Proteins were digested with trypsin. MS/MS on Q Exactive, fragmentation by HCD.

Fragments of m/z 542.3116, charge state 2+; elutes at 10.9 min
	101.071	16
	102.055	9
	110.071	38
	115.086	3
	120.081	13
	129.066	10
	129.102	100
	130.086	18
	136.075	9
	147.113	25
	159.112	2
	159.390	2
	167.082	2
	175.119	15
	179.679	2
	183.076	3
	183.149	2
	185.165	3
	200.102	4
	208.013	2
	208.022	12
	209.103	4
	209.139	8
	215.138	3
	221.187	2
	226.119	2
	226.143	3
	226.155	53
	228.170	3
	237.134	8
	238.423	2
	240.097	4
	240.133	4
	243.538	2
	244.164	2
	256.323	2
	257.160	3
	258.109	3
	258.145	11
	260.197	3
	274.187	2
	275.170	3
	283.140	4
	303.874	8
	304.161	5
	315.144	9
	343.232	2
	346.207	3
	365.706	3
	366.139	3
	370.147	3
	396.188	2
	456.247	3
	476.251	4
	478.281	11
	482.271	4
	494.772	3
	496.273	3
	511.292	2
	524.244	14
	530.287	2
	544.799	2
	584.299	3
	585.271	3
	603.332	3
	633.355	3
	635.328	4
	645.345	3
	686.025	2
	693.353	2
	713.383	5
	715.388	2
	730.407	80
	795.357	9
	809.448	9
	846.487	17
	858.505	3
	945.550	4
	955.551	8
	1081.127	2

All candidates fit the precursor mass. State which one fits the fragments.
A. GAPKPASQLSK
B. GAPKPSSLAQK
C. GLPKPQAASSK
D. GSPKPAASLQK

Choice B, GAPKPSSLAQK. Per candidate, the matched b and y ions number 9 for A, 12 for B, 1 for C and 3 for D.

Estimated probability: 0.99
Labelled peaks:
147.113 → y1
275.170 → y2
346.207 → y3
633.355 → y6
730.407 → y7
365.706 → y7++
858.505 → y8
955.551 → y9
478.281 → y9++
129.066 → b2
226.119 → b3
809.448 → b9
129.102 → y1-H2O
130.086 → y1-NH3
257.160 → y2-H2O
258.145 → y2-NH3
713.383 → y7-NH3
304.161 → b7-H2O++
101.071 → a2
456.247 → internal PSSLA
584.299 → internal PSSLAQ